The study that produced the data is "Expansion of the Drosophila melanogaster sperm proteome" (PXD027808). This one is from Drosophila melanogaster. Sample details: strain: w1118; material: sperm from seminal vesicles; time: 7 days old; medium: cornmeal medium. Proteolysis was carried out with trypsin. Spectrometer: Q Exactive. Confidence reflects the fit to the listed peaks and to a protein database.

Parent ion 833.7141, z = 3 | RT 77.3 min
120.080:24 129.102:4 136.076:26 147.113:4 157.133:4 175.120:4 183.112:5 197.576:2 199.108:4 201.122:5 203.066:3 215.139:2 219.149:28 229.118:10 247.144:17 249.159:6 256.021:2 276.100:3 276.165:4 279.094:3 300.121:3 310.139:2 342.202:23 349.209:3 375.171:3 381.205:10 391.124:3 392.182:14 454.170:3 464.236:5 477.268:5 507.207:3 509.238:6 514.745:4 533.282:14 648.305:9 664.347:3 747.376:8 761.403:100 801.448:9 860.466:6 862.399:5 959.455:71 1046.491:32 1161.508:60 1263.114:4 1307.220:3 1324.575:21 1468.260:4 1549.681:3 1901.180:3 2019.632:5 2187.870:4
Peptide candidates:
1) FVFDPETSYYDM[Oxidation]QVPTVDTTK (0.90)
Precursor mass error: +0.2 ppm
Share of listed intensity explained: 39%
Bonds covered: 8 of 20
Source protein: Dynein heavy chain at 16F (Dhc16F, Q9VWZ3)
Protein positions: 1994-2014
Species: Drosophila melanogaster
Order not shown by the fragments: F1-V2, F3-D4, P5-Q13, T16-V17
Peak identities: Imm-F (120.080), y1-H2O (129.102), Imm-Y (136.076), y1 (147.113), a2 (219.149), b2 (247.144), y3 (349.209), M[Oxidation]QV internal (375.171), y7++ (381.205), y4 (464.236), b4 (509.238), y6 (664.347), y7 (761.403), y8 (860.466)